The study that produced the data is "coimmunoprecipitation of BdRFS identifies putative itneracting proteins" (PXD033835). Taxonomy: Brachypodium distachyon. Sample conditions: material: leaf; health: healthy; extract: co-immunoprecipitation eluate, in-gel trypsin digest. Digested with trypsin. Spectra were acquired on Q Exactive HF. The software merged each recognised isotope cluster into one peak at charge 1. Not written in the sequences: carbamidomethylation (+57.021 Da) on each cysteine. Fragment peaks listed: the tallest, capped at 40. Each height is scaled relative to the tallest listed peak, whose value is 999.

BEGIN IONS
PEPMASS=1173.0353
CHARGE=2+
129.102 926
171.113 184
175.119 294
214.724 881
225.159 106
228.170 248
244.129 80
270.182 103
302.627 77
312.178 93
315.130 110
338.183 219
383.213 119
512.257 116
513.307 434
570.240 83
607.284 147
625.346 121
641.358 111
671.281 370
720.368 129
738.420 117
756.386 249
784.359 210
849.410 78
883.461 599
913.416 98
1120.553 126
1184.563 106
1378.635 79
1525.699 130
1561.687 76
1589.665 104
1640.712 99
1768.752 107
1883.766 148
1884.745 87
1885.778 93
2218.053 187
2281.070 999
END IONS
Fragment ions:
  171.113 b2
  175.119 y1
  270.182 b3
  338.183 y2
  513.307 b5
  607.284 y5-64
  641.358 b7
  671.281 y5
  720.368 y6-64
  756.386 b8
  784.359 y6
  849.410 y7-64
  913.416 y7
  1184.563 y10
  1561.687 b15
  1589.665 y13
  1640.712 y14-64
Ranked matches: {"GLVKDGADM[Oxidation]EEGTLEIGM[Oxidation]EYR": 0.99}
Precursor mass error: -0.1 ppm; Share of listed intensity explained: 35%; From protein: Vacuolar proton pump subunit B (LOC100835507, I1GXV6); Residues: 2-22; Precursor neutral mass: 2344.056 Da